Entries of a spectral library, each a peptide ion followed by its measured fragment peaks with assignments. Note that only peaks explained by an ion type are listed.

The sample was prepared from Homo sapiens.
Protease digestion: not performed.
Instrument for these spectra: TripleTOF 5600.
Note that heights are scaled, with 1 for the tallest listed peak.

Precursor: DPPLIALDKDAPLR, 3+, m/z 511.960
185.090 : 0.462 [a2], 213.086 : 0.116 [b2], 324.230 : 0.082 [int. PLI], 368.234 : 0.108 [y3-17], 395.265 : 0.133 [int. PLIA], 456.296 : 0.198 [y4], 473.614 : 0.056 [y13^3], 556.337 : 0.058 [y10^2], 571.314 : 0.114 [y5], 661.386 : 0.851 [y12^2],
699.404 : 0.091 [y6], 814.437 : 0.254 [y7], 927.525 : 0.130 [y8], 998.581 : 0.331 [y9], 1111.646 : 0.243 [y10], 1224.725 : 0.204 [y11], 1321.789 : 1.000 [y12]
Confidence: 99%

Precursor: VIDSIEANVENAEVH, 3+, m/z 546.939
110.069 : 0.138 [Imm-H], 156.077 : 0.287 [y1], 255.142 : 0.229 [y2], 330.169 : 0.179 [int. SIE], 415.216 : 0.135 [b4], 455.227 : 0.243 [y4], 569.273 : 0.489 [y5], 657.341 : 0.265 [b6], 698.316 : 1.000 [y6], 825.403 : 0.126 [b8-17],
842.441 : 0.634 [b8], 911.426 : 0.130 [y8], 982.467 : 0.200 [y9], 1094.476 : 0.139 [y10-17], 1111.487 : 0.105 [y10]
Confidence: 99%

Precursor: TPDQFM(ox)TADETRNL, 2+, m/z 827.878
314.133 : 0.395 [b3], 402.253 : 0.398 [y3], 442.197 : 0.368 [b4], 503.292 : 1.000 [y4], 632.340 : 0.711 [y5], 718.280 : 0.388 [b6-18], 747.360 : 0.492 [y6], 818.401 : 0.744 [y7], 837.341 : 0.375 [b7], 919.445 : 0.602 [y8],
1002.482 : 0.605 [y9-64], 1066.488 : 0.555 [y9], 1149.553 : 0.960 [y10-64], 1213.550 : 0.386 [y10], 1277.604 : 0.327 [y11-64], 1341.596 : 0.376 [y11]
Confidence: 99%